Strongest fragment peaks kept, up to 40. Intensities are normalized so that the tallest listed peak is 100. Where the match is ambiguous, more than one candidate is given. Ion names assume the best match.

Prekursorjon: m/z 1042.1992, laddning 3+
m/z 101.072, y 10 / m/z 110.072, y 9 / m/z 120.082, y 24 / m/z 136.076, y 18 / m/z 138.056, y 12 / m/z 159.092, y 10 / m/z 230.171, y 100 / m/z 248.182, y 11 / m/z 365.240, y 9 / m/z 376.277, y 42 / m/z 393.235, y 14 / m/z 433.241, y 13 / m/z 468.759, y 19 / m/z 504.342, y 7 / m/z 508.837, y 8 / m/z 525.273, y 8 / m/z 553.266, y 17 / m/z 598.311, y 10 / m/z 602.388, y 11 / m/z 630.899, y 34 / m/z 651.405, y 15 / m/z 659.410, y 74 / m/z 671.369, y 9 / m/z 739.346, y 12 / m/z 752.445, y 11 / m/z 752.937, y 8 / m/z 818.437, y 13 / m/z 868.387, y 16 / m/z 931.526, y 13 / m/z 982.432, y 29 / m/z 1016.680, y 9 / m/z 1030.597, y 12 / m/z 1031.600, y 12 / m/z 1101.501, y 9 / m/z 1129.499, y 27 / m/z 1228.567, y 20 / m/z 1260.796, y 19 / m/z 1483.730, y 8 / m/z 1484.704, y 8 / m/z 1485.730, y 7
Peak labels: 120.082 is imm. F, 136.076 is imm. Y, 159.092 is imm. W, 230.171 is cleaved tag, 365.240 is a1, 376.277 is y1, 393.235 is b1, 508.837 is y4(2+), 525.273 is a2, 553.266 is b2, 602.388 is int. PFK[+229.1629], 630.899 is y6(2+), 659.410 is y3, 739.346 is b3, 752.445 is y8(2+), 868.387 is b4, 982.432 is b5, 1101.501 is a6, 1129.499 is b6, 1228.567 is b7, 1260.796 is y6
Assignment: [+229.1629]-YC[+57.0215]WENFVYNDNEPFK[+229.1629]PWK[+229.1629] isolated at M+1, 85%
Modified residues: a TMT 6/10/11-plex tag on the N-terminus, carbamidomethylation on C2, a TMT 6/10/11-plex tag on K15 and a TMT 6/10/11-plex tag on K18 | Calculated monoisotopic mass: 3122.5569 Da | Matched intensity: 71% | Bonds covered: 12 of 17 | Measured neutral mass: 3123.576 Da (M+1 peak) | Order not fixed by the main ion series: Y8-D10, N11-E12, P13-F14, P16-W17

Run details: The material is from Homo sapiens. Synovial tissue lysed in SDT buffer (SDS, Tris, DTT), trypsin digestion, TMT labelling, high pH reversed-phase fractionation into fractions, LC-MS/MS on Q Exactive. Recorded for this sample: run type: fraction series; material: synovial tissue; mixed groups: rheumatoid arthritis pools and osteoarthritis pools; extract: high pH reversed-phase peptide fraction. Proteolytic enzyme: trypsin. Spectra were acquired by HCD fragmentation; the instrument was Q Exactive.